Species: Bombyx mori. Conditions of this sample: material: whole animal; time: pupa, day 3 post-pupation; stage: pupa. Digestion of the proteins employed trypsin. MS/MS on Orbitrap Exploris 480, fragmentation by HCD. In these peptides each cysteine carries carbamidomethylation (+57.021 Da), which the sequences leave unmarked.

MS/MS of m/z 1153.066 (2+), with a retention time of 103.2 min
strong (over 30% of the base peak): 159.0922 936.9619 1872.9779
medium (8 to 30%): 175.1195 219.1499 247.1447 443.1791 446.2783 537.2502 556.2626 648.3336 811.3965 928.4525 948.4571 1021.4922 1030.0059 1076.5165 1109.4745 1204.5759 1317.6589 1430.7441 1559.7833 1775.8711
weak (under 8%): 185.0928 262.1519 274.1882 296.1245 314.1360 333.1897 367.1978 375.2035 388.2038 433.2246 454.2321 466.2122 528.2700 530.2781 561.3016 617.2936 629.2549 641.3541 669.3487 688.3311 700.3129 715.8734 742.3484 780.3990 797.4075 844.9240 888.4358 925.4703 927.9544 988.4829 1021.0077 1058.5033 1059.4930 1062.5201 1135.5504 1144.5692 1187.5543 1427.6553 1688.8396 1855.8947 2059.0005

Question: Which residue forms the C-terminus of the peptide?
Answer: R (arginine).

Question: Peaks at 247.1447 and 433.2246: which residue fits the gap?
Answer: A residue mass of 186.0793, that of tryptophan (W), matches the observed gap of 186.0799.

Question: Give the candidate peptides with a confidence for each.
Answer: FVWPSEELLQQHYSDLASR
ID confidence: very high

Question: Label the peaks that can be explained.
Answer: 159.0922 imm(W), 936.9619 y16++, 1204.5759 y10, 948.4571 y8, 1030.0059 y17++, 446.2783 y4, 1317.6589 y11, 1076.5165 y9, 219.1499 a2, 811.3965 y7, 247.1447 b2, 648.3336 y6, 443.1791 int(PSEE), 556.2626 int(PSEEL), 1430.7441 y12, 1021.4922 y17-NH3++, 175.1195 y1, 1775.8711 y15, 1559.7833 y13, 928.4525 y16-NH3++, 669.3487 int(PSEELL), 262.1519 y2, 333.1897 y3, 1187.5543 y10-NH3, 314.1360 int(PSE), 1855.8947 y16-NH3, 927.9544 y16-H2O++, 433.2246 b3, 296.1245 int(PSE-H2O), 1059.4930 y9-NH3, 530.2781 b4, 1688.8396 y14, 888.4358 y15++, 561.3016 y5, 2059.0005 y17, 185.0928 int(PS), 1058.5033 y9-H2O, 844.9240 y14++, 988.4829 b8, 780.3990 y13++, 715.8734 y12++

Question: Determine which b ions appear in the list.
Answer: b2, b3, b4 and b8.

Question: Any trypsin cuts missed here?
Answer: Count: 0.

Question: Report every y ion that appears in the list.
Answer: y1, y2, y3, y4, y5, y6, y7, y8, y9, y10, y11, y12, y13, y14, y15, y16 and y17.